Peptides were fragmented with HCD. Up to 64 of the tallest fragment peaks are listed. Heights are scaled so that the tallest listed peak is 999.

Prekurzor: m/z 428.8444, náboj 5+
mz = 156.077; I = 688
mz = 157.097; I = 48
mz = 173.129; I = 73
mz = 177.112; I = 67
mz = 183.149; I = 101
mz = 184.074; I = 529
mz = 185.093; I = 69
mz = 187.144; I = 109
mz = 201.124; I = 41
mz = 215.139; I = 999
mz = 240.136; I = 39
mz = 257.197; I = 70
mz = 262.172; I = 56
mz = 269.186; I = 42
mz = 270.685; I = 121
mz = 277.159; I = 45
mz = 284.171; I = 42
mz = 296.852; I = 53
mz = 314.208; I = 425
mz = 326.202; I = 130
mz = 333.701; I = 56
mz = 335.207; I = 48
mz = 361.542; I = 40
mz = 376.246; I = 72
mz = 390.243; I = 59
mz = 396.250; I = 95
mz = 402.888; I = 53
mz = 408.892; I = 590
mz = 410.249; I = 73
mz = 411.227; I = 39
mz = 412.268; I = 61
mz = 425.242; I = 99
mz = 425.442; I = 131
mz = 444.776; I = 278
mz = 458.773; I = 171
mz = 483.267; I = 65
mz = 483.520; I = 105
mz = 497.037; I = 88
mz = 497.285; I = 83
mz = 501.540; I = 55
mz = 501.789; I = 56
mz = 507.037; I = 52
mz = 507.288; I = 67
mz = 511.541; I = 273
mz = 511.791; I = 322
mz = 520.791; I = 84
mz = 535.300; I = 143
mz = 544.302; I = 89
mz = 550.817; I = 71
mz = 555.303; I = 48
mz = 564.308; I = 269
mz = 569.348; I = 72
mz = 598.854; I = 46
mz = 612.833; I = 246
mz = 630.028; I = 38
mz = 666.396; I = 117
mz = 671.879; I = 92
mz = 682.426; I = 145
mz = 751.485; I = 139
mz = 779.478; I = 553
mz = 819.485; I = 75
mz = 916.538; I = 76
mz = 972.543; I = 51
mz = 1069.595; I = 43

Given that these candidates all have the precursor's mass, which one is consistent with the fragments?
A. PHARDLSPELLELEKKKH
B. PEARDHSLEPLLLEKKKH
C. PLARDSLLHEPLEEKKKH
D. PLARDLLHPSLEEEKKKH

Answer D: PLARDLLHPSLEEEKKKH.

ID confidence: firm
Assignments:
y1 156.077
y2 284.171
y3 412.268
y4²⁺ 270.685
y5²⁺ 335.207
y8²⁺ 520.791
y9²⁺ 564.308
y10²⁺ 612.833
y10³⁺ 408.892
b5²⁺ 277.159
b6 666.396
b6²⁺ 333.701
b7 779.478
b7²⁺ 390.243
b8 916.538
b8²⁺ 458.773
b10²⁺ 550.817
b12²⁺ 671.879
y4-NH3²⁺ 262.172
y5-H2O²⁺ 326.202
y8-H2O²⁺ 511.791
y9-H2O²⁺ 555.303
b5-H2O 535.300
a2 183.149
a7 751.485
parent-H2O⁵⁺ 425.242
parent-NH3⁵⁺ 425.442
internal PS-CO 157.097
internal SL-CO 173.129
internal PS 185.093
internal SL 201.124
internal KK 257.197